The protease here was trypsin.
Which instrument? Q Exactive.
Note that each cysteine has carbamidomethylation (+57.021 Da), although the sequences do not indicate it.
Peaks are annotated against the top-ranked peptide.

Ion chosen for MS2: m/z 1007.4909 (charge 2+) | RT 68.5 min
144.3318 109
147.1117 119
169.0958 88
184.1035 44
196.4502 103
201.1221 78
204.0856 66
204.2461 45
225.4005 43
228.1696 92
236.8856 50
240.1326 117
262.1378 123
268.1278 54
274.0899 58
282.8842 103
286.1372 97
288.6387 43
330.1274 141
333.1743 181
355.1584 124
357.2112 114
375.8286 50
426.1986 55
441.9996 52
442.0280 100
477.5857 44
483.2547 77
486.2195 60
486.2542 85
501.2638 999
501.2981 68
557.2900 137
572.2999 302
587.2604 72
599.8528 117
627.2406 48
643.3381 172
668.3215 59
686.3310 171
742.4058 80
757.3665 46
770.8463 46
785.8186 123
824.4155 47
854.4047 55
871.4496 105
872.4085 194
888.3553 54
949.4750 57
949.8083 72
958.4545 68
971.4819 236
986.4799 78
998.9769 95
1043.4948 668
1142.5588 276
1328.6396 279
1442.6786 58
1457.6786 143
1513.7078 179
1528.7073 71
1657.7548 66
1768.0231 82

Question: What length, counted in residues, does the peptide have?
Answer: Residue count: 19.

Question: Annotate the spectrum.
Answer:
- y1, 147.1117
- y2, 262.1378
- y3, 333.1743
- y5, 501.2638
- y6, 572.2999
- y7, 643.3381
- y8, 742.4058
- y9, 871.4496
- y10, 986.4799
- y11, 1043.4948
- y12, 1142.5588
- y13, 1328.6396
- y14, 1457.6786
- y15, 1528.7073
- y16, 1657.7548
- b2, 228.1696
- b3, 357.2112
- b4, 486.2542
- b5, 557.2900
- b6, 686.3310
- b7, 872.4085
- b8, 971.4819
- b13, 1442.6786
- b14, 1513.7078
- b14^2, 757.3665
- y5-H2O, 483.2547
- b6-H2O, 668.3215
- b7-H2O, 854.4047
- precursor-NH3^2, 998.9769
- int AP, 169.0958
- int AAP, 240.1326
- int EEA, 330.1274
- int PAAD, 355.1584

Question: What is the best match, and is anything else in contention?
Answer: VKEEAEWVGDEVAAPAADK (confidence 99%)

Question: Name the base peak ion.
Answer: The ion y5 gives the peak at m/z 501.2638; it corresponds to the last 5 residues (PAADK), charge 1+.

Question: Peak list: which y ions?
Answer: y1, y2, y3, y5, y6, y7, y8, y9, y10, y11, y12, y13, y14, y15 and y16.

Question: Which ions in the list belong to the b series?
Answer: b2, b3, b4, b5, b6, b7, b8, b13 and b14.